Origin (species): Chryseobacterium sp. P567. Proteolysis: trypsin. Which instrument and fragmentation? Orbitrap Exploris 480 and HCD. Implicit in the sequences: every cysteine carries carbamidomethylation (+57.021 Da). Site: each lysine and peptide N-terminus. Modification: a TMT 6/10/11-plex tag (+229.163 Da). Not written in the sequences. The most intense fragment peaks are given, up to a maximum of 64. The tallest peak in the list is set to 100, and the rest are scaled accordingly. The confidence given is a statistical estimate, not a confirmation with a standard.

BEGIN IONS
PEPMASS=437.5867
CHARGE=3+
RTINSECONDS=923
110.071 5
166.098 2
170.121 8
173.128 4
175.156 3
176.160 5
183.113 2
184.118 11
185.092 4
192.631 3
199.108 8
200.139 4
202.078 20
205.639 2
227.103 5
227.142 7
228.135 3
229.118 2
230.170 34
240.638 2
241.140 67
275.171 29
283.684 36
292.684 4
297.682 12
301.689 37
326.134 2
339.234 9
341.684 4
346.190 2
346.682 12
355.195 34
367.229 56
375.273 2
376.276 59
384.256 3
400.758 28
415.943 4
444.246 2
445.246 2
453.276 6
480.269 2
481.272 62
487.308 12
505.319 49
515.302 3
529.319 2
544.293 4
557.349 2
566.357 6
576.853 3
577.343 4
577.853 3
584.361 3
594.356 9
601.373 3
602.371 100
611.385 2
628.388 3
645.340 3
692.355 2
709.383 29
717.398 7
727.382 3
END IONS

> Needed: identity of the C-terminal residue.
Lysine (K).

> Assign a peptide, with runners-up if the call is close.
HNLDPEK (confidence 0.99)

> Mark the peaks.
110.071: imm. H, 184.118: b1^2+, 199.108: PE-CO internal, 200.139: NL-CO internal, 227.103: PE internal, 228.135: NL internal, 229.118: LD internal, 230.170: intact tag, 241.140: b2^2+, 292.684: y3-H2O^2+, 297.682: b3^2+, 301.689: y3^2+, 339.234: a1, 346.190: b4-H2O^2+, 346.682: b4-NH3^2+, 355.195: b4^2+, 367.229: b1, 376.276: y1, 453.276: a2, 481.272: b2, 487.308: y2-H2O, 505.319: y2, 566.357: a3, 584.361: y3-H2O, 594.356: b3, 602.371: y3, 692.355: b4-NH3, 709.383: b4, 717.398: y4

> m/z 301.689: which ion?
Ion: y3^2+. m/z: 301.689. Corresponds to the last 3 residues (PEK), charge 2+.

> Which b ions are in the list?
b1, b2, b3 and b4.

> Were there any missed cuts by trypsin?
Missed sites: 0.

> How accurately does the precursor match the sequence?
Error -1.0 ppm vs. calculated m/z 437.5871.